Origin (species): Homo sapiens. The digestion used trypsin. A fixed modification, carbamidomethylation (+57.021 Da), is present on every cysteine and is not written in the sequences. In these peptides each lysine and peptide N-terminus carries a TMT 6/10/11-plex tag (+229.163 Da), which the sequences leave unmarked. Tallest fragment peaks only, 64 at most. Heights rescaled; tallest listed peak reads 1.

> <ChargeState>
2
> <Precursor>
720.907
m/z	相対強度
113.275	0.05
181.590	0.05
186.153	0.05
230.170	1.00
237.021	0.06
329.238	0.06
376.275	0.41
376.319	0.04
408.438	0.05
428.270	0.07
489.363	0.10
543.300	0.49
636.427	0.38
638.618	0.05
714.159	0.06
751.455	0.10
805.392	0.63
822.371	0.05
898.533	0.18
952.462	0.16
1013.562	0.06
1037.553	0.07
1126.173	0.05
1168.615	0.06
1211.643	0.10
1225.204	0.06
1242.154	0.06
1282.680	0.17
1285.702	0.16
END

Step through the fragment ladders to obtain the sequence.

With m/z 720.907 and charge 2+, the precursor has a neutral mass of 1439.799 Da.

Series: y; read from: C-terminus; start: water plus a proton (19.018):
y1 376.275: +357.257 = K(+229.16)
y2 489.363: +113.088 = L/I
y3 636.427: +147.064 = F
y4 751.455: +115.028 = D
y5 898.533: +147.078 = F
y6 1013.562: +115.029 = D
From the final y ion to the full peptide (MH+): 427.24 = possibly P + T, after taking off the terminal +229.16 (order not shown)

b ladder as read from the N-terminus, with a proton (1.007) as the base:
b2 428.270: +427.263 = possibly P + T, after taking off the terminal +229.16 (order not shown)
b3 543.300: +115.030 = D
b5 805.392: +262.092 = possibly D + F, or M + M (order not shown)
b6 952.462: +147.070 = F
Subtracting water and the last b ion from MH+: 470.33 = possibly K(+229.16) + L/I (order not shown)

Putting the steps together: <427.263>DFDFLK. This is not a full sequence. L = Leu or Ile.

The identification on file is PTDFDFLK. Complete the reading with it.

Gap 427.263 -> (tmt)-PT (427.263)
The whole peptide comes to 1439.807 Da, against 1439.799 measured.

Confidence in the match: very high
Fragment assignments: 376.28 [y1]; 489.36 [y2]; 636.43 [y3]; 751.46 [y4]; 898.53 [y5]; 1013.56 [y6]; 428.27 [b2]; 543.30 [b3]; 805.39 [b5]; 952.46 [b6]; 230.17 [whole tag]